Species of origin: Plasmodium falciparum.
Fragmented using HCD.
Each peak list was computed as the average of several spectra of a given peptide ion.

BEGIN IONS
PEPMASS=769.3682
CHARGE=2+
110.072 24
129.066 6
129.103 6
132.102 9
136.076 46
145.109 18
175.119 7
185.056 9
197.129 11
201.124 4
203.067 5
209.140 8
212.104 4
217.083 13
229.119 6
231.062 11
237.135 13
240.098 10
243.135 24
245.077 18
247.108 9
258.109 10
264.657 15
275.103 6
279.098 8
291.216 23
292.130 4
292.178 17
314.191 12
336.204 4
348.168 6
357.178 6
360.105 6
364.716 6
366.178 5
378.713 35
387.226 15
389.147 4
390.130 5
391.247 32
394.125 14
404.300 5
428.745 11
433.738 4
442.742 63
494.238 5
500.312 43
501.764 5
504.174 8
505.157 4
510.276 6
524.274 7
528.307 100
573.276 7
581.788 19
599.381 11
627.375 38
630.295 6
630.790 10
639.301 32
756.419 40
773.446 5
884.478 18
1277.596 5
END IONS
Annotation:
b3 528.307
b6++ 442.742
imm Y 136.076
a3 500.312
b5 756.419
b4 627.375
b5++ 378.713
b9++ 639.301
b2 391.247
imm H 110.072
y2-H2O 243.135
b8++ 581.788
b6 884.478
int. DE 245.077
intact tag 145.109
b1 292.178
int. YDD 394.125
int. VH 237.135
int. DE-CO 217.083
a4 599.381
int. DD 231.062
int. EQ-H2O 240.098
b9-NH3++ 630.790
int. EQ 258.109
y1 132.102
int. VH-CO 209.140
int. YD 279.098
b7++ 524.274
b8-NH3++ 573.276
int. HVE-H2O 348.168
int. VEQ 357.178
int. VE 229.119
int. DDE 360.105
b9-H2O++ 630.295
int. HVE 366.178
int. HVEQ 494.238
int. DD-CO 203.067
b9 1277.596
b6-H2O++ 433.738
int. VE-CO 201.124
int. QY 292.130
int. VHV 336.204
Rank 1: (itraq4)-FVHVEQYDDEL
Conf.: 99%
Modifications: an iTRAQ 4-plex tag on the N-terminus; Chemical formula: C67[13C]3H100N15[15N]O23; Cleavages seen: 10 of 10; Order taken from the database: none